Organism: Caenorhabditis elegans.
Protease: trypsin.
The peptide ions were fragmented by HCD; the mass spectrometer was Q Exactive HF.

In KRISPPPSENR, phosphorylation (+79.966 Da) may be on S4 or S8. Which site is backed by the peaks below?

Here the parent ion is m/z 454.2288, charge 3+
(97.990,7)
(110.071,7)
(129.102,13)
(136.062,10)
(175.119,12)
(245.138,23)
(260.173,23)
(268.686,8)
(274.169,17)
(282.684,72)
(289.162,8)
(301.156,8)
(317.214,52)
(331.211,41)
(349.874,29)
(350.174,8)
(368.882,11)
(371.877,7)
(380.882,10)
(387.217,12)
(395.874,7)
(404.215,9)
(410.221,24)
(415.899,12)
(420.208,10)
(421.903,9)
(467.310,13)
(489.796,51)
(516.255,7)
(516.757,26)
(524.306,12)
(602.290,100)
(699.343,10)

The ions y6^2+ at 350.174, y5 at 602.290 and y6 at 699.343 fit S4 and not S8. The modification is placed on S4, which gives KRIS(+79.97)PPPSENR.

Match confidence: secure
Peak annotations:
mz,ion
175.119,y1
289.162,y2
602.290,y5
699.343,y6
350.174,y6^2+
467.310,b4-H3PO4
282.684,b5-H3PO4^2+
331.211,b6-H3PO4^2+